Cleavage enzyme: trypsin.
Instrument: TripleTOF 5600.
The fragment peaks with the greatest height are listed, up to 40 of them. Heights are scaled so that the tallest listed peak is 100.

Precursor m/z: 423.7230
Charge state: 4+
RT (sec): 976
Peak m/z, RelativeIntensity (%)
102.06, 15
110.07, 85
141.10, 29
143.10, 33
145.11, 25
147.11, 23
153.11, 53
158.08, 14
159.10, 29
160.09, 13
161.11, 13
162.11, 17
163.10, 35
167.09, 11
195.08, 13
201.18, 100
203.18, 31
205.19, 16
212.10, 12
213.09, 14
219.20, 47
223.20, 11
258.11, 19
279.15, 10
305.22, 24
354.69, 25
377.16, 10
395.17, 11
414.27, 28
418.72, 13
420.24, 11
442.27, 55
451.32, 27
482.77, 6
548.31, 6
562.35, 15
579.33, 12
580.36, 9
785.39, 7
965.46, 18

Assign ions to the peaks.
451.32 = y1, 580.36 = y2, 442.27 = b1, 579.33 = b2, 354.69 = b3²⁺, 418.72 = b4²⁺, 965.46 = b5, 562.35 = y2-H2O, 395.17 = int(HEQ), 102.06 = imm E, 110.07 = imm H

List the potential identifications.
(itraq8)-HHEQEM(ox)EK(itraq8)
Probability correct: 99%

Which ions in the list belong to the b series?
b1, b2, b3, b4 and b5.